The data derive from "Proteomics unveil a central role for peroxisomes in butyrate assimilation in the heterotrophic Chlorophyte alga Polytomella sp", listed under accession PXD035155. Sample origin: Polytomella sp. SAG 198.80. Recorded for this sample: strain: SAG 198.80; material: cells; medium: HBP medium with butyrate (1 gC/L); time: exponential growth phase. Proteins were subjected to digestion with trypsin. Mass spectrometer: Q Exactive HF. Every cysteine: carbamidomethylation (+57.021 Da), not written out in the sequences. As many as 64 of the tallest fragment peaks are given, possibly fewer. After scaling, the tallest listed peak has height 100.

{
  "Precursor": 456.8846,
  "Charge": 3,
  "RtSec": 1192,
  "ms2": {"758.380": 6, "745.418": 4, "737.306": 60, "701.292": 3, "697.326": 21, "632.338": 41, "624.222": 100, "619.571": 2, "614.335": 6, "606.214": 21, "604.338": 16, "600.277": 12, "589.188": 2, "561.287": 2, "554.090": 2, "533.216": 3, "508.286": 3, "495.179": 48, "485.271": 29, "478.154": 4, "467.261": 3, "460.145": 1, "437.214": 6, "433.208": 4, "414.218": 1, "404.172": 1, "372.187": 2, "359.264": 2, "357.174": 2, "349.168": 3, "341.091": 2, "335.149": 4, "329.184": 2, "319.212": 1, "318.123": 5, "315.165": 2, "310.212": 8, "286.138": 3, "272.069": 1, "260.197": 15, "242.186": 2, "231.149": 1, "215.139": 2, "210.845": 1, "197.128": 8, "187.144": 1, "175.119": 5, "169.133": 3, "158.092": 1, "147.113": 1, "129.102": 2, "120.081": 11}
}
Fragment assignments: 175.119 is y1 +R; 335.149 is y2 +C; 495.179 is y3 +C; 624.222 is y4 +E; 737.306 is y5 +L; 315.165 is b3 +KAD; 372.187 is b4 +G; 485.271 is b5 +L; 632.338 is b6 +F; 745.418 is b7 +L; 158.092 is y1-NH3; 318.123 is y2-NH3; 478.154 is y3-NH3; 606.214 is y4-H2O; 467.261 is b5-H2O; 614.335 is b6-H2O; 286.138 is int. DGL; 357.174 is int. ADGL; 433.208 is int. DGLF; 120.081 is imm. F
Putative peptide: KADGLFLECCR (99%)
Modifications: only the fixed ones | Share of listed intensity explained: 72% | Backbone bonds with an ion: 8 of 10 | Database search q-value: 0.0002 | Protein: Isopropylmalate dehydrogenase-like domain-containing protein (PPAR00522_LOCUS17778, A0A7S0VFD1) | Position in protein: 203-213